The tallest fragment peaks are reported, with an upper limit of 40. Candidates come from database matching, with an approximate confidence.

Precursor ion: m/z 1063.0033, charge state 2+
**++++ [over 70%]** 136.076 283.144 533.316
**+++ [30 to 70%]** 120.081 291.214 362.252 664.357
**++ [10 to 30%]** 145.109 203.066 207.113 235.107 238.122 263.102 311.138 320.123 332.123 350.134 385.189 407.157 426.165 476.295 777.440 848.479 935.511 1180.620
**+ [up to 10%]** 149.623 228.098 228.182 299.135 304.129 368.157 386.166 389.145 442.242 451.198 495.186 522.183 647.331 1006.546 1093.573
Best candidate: YFDSFGDLSSASAIMGNAK[iTRAQ4plex]
Probability correct: 0.99
Modifications: an iTRAQ 4-plex tag on K19 | Molecular formula: C91[13C]3H141N22[15N]O31S | Calculated mass: 2123.9956 Da | Mass error: -1.7 ppm | Bonds covered: 13 of 18 | Measured neutral mass: 2123.992 Da | Order taken from the database: Y1-F2, S4-L8
Ions assigned:
136.076,Y immonium
283.144,a2
533.316,y4
664.357,y5
120.081,F immonium
291.214,y1
362.252,y2
332.123,int(FDS-H2O)
777.440,y6
320.123,int(FGD)
311.138,b2
476.295,y3
426.165,b3
207.113,int(SF-CO)
935.511,y8
848.479,y7
350.134,int(FDS)
235.107,int(SF)
263.102,int(FD)
145.109,whole tag
407.157,int(DSFG)
203.066,int(DS)
1180.620,y11
1006.546,y9
1093.573,y10
495.186,b4-H2O
647.331,y5-NH3

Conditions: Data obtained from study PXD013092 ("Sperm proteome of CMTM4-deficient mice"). Source species: Mus musculus. The enzyme used for digestion was trypsin. Spectra were acquired on Q Exactive.